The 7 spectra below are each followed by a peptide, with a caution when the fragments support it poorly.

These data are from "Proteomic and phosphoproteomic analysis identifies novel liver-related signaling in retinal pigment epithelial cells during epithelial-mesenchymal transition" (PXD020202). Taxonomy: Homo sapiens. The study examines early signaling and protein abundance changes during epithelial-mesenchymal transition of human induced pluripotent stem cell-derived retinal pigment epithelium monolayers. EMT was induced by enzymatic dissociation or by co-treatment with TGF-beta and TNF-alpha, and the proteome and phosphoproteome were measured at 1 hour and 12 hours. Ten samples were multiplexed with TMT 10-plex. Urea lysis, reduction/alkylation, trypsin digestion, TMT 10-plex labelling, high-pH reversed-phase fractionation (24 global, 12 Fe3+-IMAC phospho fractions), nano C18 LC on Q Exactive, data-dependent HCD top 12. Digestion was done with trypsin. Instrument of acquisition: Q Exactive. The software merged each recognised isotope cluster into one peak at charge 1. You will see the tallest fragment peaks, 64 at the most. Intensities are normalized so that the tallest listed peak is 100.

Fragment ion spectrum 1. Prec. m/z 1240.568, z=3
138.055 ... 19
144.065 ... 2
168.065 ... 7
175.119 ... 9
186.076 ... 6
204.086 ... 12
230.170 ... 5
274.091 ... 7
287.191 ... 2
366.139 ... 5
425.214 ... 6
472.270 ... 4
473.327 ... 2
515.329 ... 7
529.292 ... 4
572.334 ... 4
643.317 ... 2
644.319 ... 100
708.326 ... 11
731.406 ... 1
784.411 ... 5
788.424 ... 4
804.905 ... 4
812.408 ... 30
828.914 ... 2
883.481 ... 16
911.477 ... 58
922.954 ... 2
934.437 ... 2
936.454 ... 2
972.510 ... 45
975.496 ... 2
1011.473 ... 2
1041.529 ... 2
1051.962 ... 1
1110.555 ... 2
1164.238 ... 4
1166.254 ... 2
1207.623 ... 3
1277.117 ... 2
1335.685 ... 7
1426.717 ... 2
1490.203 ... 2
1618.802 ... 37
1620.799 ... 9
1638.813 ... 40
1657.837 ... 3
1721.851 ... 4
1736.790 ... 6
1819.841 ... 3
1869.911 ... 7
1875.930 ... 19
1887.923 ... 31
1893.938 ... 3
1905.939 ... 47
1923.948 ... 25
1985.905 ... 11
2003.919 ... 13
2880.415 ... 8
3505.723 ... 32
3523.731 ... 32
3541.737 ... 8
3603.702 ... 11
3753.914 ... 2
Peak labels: 175.12 [y1 +R] | 515.33 [y4 +QLV] | 731.41 [y6 +SE] | 788.42 [y7 +G] | 972.51 [y9 +PS] | 1736.79 [y15] | 287.19 [b1 +[+229.1629]-G] | 472.27 [b3 +GQ] | 529.29 [b4 +G] | 644.32 [b5 +D] | 812.41 [b7 +PA] | 911.48 [b8 +V] | 1207.62 [b11 +PAQ] | 1335.69 [b12 +Q] | 1618.80 [b15 +PAD] | 1041.53 [y10-H3PO4] | 1638.81 [y15-H3PO4] | 1819.84 [y16-H3PO4] | 2003.92 [y18-H3PO4] | 784.41 [a7] | 883.48 [a8] | 425.21 [int PAQQ] | 230.17 [tag ion]
Putative IDs:
#1 [+229.1629]-GGQGDPAVPAQQPADPST[+79.9663]PERQSS[+79.9663]PSGSEQLVR	85%
#2 [+229.1629]-GGQGDPAVPAQQPADPS[+79.9663]TPERQSS[+79.9663]PSGSEQLVR	10%
Positional isomers that this scan does not fully resolve.
Explained intensity: 53%
Protein's organism: Homo sapiens
Precursor neutral mass: 3718.682 Da

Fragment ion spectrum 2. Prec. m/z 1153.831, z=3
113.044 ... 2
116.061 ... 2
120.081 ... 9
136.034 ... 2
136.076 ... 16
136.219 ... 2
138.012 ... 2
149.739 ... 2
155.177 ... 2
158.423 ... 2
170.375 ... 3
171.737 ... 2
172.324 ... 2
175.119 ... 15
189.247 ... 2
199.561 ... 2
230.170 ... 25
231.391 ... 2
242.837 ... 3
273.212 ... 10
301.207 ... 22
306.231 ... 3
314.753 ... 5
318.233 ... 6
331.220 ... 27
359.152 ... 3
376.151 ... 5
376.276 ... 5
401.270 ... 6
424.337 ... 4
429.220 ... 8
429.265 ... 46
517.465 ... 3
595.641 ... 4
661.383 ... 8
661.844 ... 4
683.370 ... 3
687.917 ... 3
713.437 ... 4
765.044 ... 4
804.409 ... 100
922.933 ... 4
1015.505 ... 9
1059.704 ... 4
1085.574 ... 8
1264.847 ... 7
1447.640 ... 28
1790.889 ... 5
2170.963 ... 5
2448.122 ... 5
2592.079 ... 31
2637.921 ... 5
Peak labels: 175.12 [y1 +R] | 331.22 [y2 +R] | 301.21 [b1 +[+229.1629]-A] | 429.27 [b2 +Q] | 804.41 [b5 +PYD] | 1015.51 [b7 +PN] | 429.22 [y3-NH3] | 1447.64 [y12-CH4SO] | 2592.08 [y21-CH4SO] | 273.21 [a1] | 401.27 [a2] | 376.15 [int PYD] | 120.08 [immonium F] | 136.08 [immonium Y] | 230.17 [tag ion]
Putative IDs:
#1 [+229.1629]-AQPYDPNFYDETYDYGGFTM[+15.9949]MFDDRR	30%
#2 [+229.1629]-AQPYDPNFYDETYDYGGFTMM[+15.9949]FDDRR	30%
Positional isomers that this scan does not fully resolve.
Precursor neutral mass: 3458.471 Da

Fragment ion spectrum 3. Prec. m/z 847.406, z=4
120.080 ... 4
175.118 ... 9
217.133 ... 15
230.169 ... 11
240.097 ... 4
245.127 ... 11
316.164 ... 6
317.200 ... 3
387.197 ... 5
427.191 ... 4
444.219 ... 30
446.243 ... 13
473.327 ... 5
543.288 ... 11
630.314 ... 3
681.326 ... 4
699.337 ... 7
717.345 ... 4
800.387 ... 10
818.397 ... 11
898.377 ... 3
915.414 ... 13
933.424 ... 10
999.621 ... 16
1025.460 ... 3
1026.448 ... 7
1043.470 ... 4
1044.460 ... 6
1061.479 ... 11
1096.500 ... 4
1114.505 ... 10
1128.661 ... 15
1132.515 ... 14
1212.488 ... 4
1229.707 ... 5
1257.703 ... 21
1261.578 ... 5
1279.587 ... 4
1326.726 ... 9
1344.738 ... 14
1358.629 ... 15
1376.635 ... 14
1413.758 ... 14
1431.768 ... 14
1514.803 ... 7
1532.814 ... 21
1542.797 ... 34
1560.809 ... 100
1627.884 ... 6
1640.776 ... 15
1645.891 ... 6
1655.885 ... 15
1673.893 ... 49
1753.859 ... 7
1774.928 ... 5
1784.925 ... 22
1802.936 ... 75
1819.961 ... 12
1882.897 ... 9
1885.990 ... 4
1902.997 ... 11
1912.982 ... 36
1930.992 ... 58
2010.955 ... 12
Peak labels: 175.12 [y1 +R] | 387.20 [y3 +PD] | 444.22 [y4 +G] | 630.31 [y6 +SV] | 717.35 [y7 +S] | 818.40 [y8 +T] | 933.42 [y9 +D] | 1061.48 [y10 +Q] | 1132.52 [y11 +A] | 1279.59 [y12 +F] | 1376.64 [y13 +P] | 317.20 [b1 +[+229.1629]-S] | 446.24 [b2 +E] | 999.62 [b5 +PVK[+229.1629]] | 1128.66 [b6 +E] | 1257.70 [b7 +E] | 1344.74 [b8 +S] | 1640.78 [b10 +S[+79.9663]E] | 1753.86 [b11 +L] | 1882.90 [b12 +E] | 2010.96 [b13 +Q] | 427.19 [y4-NH3] | 699.34 [y7-H2O] | 800.39 [y8-H2O] | 915.41 [y9-H2O] | 1043.47 [y10-H2O] | 1044.46 [y10-NH3] | 1114.51 [y11-H2O] | 1261.58 [y12-H2O] | 1358.63 [y13-H2O] | 1326.73 [b8-H2O] | 1413.76 [b9-H3PO4] | 1542.80 [b10-H3PO4] | 1655.89 [b11-H3PO4] | 1784.93 [b12-H3PO4] | 1912.98 [b13-H3PO4] | 1229.71 [a7] | 217.13 [int PF-CO] | 245.13 [int PF] | 316.16 [int PFA] | 120.08 [immonium F] | 230.17 [tag ion]
Putative IDs:
#1 [+229.1629]-SEPVK[+229.1629]EESS[+79.9663]ELEQPFAQDTSSVGPDR	75%
#2 [+229.1629]-SEPVK[+229.1629]EES[+79.9663]SELEQPFAQDTSSVGPDR	20%
Positional isomers that this scan does not fully resolve.
Precursor neutral mass: 3385.595 Da

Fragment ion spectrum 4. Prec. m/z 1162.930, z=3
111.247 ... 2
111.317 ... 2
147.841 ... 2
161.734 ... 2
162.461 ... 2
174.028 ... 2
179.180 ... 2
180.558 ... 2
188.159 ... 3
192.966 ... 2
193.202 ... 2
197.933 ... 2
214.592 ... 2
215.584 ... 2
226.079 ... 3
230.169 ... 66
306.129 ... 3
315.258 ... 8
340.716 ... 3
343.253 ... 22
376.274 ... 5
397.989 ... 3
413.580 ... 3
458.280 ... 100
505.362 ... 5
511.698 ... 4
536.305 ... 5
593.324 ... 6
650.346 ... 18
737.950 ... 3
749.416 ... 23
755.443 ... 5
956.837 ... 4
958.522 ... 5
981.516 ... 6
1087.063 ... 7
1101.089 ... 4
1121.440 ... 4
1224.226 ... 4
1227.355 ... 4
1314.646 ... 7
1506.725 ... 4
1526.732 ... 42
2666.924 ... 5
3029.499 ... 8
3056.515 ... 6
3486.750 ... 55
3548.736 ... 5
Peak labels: 376.27 [y1 +K[+229.1629]] | 536.31 [y2 +C[+57.0215]] | 593.32 [y3 +G] | 650.35 [y4 +G] | 749.42 [y5 +V] | 1314.65 [y10] | 1526.73 [y12 +PD] | 3029.50 [y23] | 343.25 [b1 +[+229.1629]-I] | 458.28 [b2 +D] | 755.44 [b5 +PTV] | 1087.06 [b15++] | 1506.73 [y23-NH3++] | 315.26 [a1] | 3486.75 [p] | 230.17 [tag ion]
Putative IDs:
#1 [+229.1629]-IDPTVTMMQVEEK[+229.1629]PDVTYSDVGGC[+57.0215]K[+229.1629]	90%
Explained intensity: 78%
Protein's organism: Homo sapiens
Precursor neutral mass: 3485.768 Da

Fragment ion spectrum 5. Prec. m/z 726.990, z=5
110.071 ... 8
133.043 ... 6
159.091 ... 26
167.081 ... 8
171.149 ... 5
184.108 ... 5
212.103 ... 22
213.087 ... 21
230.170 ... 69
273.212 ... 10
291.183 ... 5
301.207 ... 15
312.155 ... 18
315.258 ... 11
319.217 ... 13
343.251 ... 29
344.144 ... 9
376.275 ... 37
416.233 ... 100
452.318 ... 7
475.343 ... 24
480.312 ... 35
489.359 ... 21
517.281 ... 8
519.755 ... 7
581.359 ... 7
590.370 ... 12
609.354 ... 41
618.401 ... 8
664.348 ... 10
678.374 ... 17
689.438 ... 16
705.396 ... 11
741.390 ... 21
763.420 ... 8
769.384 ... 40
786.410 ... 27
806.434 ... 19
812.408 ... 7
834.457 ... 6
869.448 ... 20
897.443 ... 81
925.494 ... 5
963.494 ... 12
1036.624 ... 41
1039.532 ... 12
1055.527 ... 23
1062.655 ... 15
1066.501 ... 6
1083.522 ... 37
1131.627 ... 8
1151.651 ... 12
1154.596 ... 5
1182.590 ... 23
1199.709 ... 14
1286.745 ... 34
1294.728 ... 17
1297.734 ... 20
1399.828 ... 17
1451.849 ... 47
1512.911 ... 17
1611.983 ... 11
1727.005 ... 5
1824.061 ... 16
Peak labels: 376.28 [y1 +K[+229.1629]] | 475.34 [y2 +V] | 590.37 [y3 +D] | 705.40 [y4 +D] | 1062.66 [y5 +K[+229.1629]] | 1199.71 [y6 +H] | 1286.75 [y7 +S] | 1399.83 [y8 +L] | 1512.91 [y9 +L] | 1611.98 [y10 +V] | 1727.01 [y11 +D] | 1824.06 [y12 +P] | 343.25 [b1 +[+229.1629]-I] | 480.31 [b2 +H] | 609.35 [b3 +E] | 769.38 [b4 +C[+57.0215]] | 897.44 [b5 +Q] | 1083.52 [b6 +W] | 1182.59 [b7 +V] | 1066.50 [b6-NH3] | 315.26 [a1] | 452.32 [a2] | 581.36 [a3] | 741.39 [a4] | 869.45 [a5] | 1055.53 [a6] | 1154.60 [a7] | 184.11 [int PN-CO] | 212.10 [int PN] | 213.09 [int PD] | 312.16 [int PDV] | 344.14 [int VED] | 110.07 [immonium H] | 133.04 [immonium C(cam)] | 159.09 [immonium W] | 230.17 [tag ion]
Putative IDs:
#1 [+229.1629]-IHEC[+57.0215]QWVVEDAPNPDVLLSHK[+229.1629]DDVK[+229.1629]	99%
Explained intensity: 62%
Protein's organism: Homo sapiens
Precursor neutral mass: 3629.914 Da

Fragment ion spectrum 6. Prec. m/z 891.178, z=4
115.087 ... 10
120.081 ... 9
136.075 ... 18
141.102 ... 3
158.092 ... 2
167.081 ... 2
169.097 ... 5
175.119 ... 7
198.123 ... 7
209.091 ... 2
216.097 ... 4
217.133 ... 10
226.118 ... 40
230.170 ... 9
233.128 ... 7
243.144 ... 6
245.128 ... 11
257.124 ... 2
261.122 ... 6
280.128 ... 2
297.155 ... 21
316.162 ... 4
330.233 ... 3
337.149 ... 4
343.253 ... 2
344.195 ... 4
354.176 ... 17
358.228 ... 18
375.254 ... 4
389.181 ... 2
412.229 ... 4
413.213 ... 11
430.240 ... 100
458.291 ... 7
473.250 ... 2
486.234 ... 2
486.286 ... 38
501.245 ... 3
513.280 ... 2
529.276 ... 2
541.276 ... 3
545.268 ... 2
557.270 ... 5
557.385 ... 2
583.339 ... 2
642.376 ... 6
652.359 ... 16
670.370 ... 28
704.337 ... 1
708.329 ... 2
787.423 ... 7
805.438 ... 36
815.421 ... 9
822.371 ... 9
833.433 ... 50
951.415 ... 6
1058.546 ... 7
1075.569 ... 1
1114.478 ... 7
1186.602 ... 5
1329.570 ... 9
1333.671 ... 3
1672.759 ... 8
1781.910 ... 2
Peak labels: 175.12 [y1 +R] | 430.24 [y4 +PAS] | 545.27 [y5 +D] | 708.33 [y6 +Y] | 822.37 [y7 +N] | 951.42 [y8 +E] | 1114.48 [y9 +Y] | 1329.57 [y11 +SQ] | 1672.76 [y14 +PFV] | 358.23 [b1 +[+229.1629]-Q] | 486.29 [b2 +Q] | 583.34 [b3 +P] | 670.37 [b4 +S] | 833.43 [b5 +Y] | 1058.55 [b7 +PQ] | 1186.60 [b8 +Q] | 1333.67 [b9 +F] | 158.09 [y1-NH3] | 316.16 [y3-NH3] | 412.23 [y4-H2O] | 413.21 [y4-NH3] | 652.36 [b4-H2O] | 815.42 [b5-H2O] | 330.23 [a1] | 458.29 [a2] | 642.38 [a4] | 805.44 [a5] | 141.10 [int AP-CO] | 169.10 [int AP] | 198.12 [int QP-CO] | 216.10 [int SQ] | 217.13 [int FP-CO] | 226.12 [int QP] | 233.13 [int YP-CO] | 245.13 [int FP] | 257.12 [int QQ] | 261.12 [int YP] | 297.16 [int PQA] | 344.20 [int PFV] | 354.18 [int PQQ] | 389.18 [int YPQ] | 486.23 [int PYPQ] | 501.25 [int PQQF] | 541.28 [int PQAPF] | 557.27 [int PYPQA] | 120.08 [immonium F] | 136.08 [immonium Y] | 230.17 [tag ion]
Putative IDs:
#1 [+229.1629]-QQPSYPQQFPYPQAPFVSQYENYDPASR	99%
Explained intensity: 92%
Protein's organism: Homo sapiens
Precursor neutral mass: 3560.683 Da

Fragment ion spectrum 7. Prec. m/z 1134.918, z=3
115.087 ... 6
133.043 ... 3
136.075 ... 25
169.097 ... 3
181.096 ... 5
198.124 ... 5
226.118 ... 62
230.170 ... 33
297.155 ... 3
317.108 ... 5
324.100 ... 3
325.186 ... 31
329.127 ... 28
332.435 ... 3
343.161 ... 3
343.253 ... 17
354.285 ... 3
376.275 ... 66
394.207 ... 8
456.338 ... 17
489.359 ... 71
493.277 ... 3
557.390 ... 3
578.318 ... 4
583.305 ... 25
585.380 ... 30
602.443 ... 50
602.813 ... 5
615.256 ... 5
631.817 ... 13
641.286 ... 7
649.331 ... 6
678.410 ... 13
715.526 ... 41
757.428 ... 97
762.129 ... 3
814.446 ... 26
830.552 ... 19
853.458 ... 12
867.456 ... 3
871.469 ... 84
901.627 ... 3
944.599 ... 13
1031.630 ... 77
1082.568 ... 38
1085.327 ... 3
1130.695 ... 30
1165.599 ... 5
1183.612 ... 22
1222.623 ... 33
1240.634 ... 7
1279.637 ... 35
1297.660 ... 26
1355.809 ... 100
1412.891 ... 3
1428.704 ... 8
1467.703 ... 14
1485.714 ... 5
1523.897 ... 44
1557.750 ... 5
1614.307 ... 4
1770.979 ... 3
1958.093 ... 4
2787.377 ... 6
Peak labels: 376.28 [y1 +K[+229.1629]] | 489.36 [y2 +L] | 602.44 [y3 +L] | 715.53 [y4 +L] | 830.55 [y5 +D] | 944.60 [y6 +N] | 1031.63 [y7 +S] | 1130.70 [y8 +V] | 1355.81 [y10 +PQ] | 678.41 [y10++] | 1523.90 [y12 +PA] | 343.25 [b1 +[+229.1629]-L] | 456.34 [b2 +L] | 585.38 [b3 +E] | 757.43 [b5 +GD] | 814.45 [b6 +G] | 871.47 [b7 +G] | 1082.57 [b9 +PN] | 1183.61 [b10 +T] | 1240.63 [b11 +G] | 1297.66 [b12 +G] | 1428.70 [b13 +M] | 1485.71 [b14 +G] | 853.46 [b7-H2O] | 1165.60 [b10-H2O] | 1222.62 [b11-H2O] | 1279.64 [b12-H2O] | 1467.70 [b14-H2O] | 557.39 [a3] | 169.10 [int PA] | 198.12 [int PQ-CO] | 226.12 [int PQ] | 297.16 [int APQ] | 317.11 [int SND] | 324.10 [int YC[+57.0215]] | 325.19 [int PQV] | 329.13 [int C[+57.0215]PA] | 343.16 [int NDL] | 394.21 [int PAPQ] | 493.28 [int PAPQV] | 641.29 [int PQVSND] | 133.04 [immonium C(cam)] | 136.08 [immonium Y] | 230.17 [tag ion]
Putative IDs:
#1 [+229.1629]-LLEGDGGPNTGGMGAYC[+57.0215]PAPQVSNDLLLK[+229.1629]	99%
Explained intensity: 92%
Protein's organism: Homo sapiens
Precursor neutral mass: 3401.732 Da